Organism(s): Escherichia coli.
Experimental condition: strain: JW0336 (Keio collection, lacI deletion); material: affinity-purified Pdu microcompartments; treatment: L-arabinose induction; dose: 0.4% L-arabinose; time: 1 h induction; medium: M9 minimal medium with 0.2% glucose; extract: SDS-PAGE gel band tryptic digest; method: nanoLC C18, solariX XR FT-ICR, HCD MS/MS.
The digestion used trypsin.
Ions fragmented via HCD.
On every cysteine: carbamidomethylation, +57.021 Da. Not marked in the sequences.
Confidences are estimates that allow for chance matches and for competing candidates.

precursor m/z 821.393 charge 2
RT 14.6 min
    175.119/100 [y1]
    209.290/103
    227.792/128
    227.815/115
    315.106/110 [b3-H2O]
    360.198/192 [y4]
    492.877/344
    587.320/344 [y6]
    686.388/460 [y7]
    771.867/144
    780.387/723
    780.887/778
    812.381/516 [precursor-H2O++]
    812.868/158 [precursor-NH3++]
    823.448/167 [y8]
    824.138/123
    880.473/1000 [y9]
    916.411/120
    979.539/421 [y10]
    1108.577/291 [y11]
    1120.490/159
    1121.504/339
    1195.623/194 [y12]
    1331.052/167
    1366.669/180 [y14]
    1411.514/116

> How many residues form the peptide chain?
16 residues.

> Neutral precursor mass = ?
Mass (neutral) 1640.771 Da, computed as (m/z − 1.00728) × 2.

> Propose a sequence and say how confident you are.
QM(+15.99)GNSEVGHVNLGAGR
P(correct): 0.99

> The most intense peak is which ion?
Peak m/z 880.473 -> y9: the last 9 residues (GHVNLGAGR), charge 1+.

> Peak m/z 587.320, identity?
The peak at m/z 587.320 comes from y6, that is, the last 6 residues (NLGAGR), charge 1+.

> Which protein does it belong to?
2,3-bisphosphoglycerate-independent phosphoglycerate mutase (gpmI, Q8XDE9), residues 60 to 75.